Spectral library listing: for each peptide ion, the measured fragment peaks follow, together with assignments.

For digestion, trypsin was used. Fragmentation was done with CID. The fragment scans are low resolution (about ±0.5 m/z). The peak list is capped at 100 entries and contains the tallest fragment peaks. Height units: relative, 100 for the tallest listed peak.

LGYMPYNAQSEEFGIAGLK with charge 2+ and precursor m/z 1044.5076
```
812.5[100] = y(15)++
1018.7[53]
1623.8[46] = y(15)
1624.8[33] = y(15) 13C
1003.1[28]
1026.5[28]
992.9[26]
1017.1[25]
963.4[24] = y(9)
1178.6[21] = y(11)
1004.1[21]
877.7[20]
1465.1[19]
1249.7[19] = y(12)
994.5[19]
1464.3[18]
1017.9[17]
1363.7[17] = y(13)
1019.7[16]
1035.7[16] = prec-H2O++
962.1[16]
1013.8[15]
1027.3[15]
995.3[14]
889.6[14]
1200.6[13]
1012.7[13]
1023.9[13]
1007.8[13]
991.8[13]
1009.2[12]
1025.2[12]
983.9[12]
1062.3[11]
878.3[11]
1022.9[10]
653.5[10]
990.4[10]
1161.5[10] = y(11)-NH3
804.5[10]
888.3[9]
1383.8[9]
1009.9[9]
1022.1[9]
1000.2[9]
1050.5[9] = y(10)
986.1[9]
944.2[8]
943.4[8]
935.7[8]
976.4[8]
705.3[8] = y(7)
987.4[8]
813.6[8]
1281.7[8]
890.5[8]
876.4[8]
884.3[8]
1028.0[7]
1034.5[7]
915.3[7]
965.7[7]
1250.6[7] = y(12) 13C
978.5[7]
1011.4[7]
1209.4[7]
959.5[7] = y(17)++
834.5[7] = y(8)
893.5[7] = b(8)-NH3
942.7[7]
803.6[6]
1391.5[6]
1029.3[6]
1237.2[6]
1014.7[6]
912.6[6]
934.7[6]
1398.3[6]
1301.8[6]
999.1[6]
981.8[6]
1098.7[6]
939.1[6]
1310.3[6]
766.5[6]
1289.4[6]
1134.4[6]
1020.7[6]
902.2[6]
910.5[6]
946.0[5]
909.7[5]
969.0[5]
1364.6[5] = y(13) 13C
389.3[5]
903.4[5]
778.3[5]
880.8[5]
1179.7[5] = y(11) 13C
946.8[5]
```
Assignment confidence: 0.99